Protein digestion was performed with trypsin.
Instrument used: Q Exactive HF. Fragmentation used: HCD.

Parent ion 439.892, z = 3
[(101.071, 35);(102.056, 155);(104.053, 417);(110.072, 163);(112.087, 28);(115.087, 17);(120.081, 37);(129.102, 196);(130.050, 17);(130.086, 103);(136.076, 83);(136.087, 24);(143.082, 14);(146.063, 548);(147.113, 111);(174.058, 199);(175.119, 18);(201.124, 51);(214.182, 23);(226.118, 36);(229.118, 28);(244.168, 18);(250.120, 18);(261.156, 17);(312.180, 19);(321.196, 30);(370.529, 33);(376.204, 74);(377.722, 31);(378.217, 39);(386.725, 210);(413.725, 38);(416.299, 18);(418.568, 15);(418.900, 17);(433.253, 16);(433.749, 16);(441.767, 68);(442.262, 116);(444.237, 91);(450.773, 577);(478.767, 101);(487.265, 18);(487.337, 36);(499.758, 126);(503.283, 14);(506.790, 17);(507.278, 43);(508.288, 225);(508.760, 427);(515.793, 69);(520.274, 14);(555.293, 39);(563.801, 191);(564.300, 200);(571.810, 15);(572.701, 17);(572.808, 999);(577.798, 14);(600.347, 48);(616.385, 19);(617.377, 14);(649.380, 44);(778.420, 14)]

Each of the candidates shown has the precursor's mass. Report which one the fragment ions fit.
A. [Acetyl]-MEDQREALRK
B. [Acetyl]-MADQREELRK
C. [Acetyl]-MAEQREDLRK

Candidate A: [Acetyl]-MEDQREALRK. b and y ion matches: 8 for A, 4 for B and 4 for C.

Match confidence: high
What each peak is:
147.113  y1
416.299  y3
487.337  y4
616.385  y5
450.773  y7++
508.288  y8++
572.808  y9++
174.058  b1
129.102  y1-H2O
130.086  y1-NH3
441.767  y7-H2O++
442.262  y7-NH3++
563.801  y9-H2O++
564.300  y9-NH3++
146.063  a1
101.071  immonium Q
102.056  immonium E
104.053  immonium M
112.087  immonium R-NH3